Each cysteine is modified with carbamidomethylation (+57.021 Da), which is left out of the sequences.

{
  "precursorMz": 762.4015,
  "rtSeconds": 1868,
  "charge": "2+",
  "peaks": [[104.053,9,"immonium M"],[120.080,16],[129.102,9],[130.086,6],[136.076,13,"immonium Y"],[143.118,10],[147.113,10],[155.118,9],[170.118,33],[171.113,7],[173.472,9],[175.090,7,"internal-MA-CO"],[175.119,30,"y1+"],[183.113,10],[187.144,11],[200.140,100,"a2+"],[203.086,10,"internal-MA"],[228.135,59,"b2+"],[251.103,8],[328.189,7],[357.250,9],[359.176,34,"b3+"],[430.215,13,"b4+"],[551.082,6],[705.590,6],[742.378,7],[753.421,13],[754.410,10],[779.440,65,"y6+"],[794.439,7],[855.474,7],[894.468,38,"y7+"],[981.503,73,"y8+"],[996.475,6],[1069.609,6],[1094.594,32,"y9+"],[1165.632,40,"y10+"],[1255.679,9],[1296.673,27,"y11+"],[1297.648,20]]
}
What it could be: {"NIMALSDGGK[+86.0368]LYR": 0.85, "something unlisted": 0.15}
Modifications: hydroxyisobutyrylation on K10
Elemental formula: C66H110N18O21S
Mass error: +4.6 ppm
Intensity explained: 69%
Cleavages seen: 7 of 12
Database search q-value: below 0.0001
Species: Mus musculus
Measured neutral mass: 1522.788 Da

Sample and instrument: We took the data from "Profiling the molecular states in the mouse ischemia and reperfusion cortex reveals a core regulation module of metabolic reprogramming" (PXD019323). The analysed material came from Mus musculus. Peptides were generated by digestion with trypsin. The peptide ions were fragmented by HCD; the mass spectrometer was Q Exactive Plus.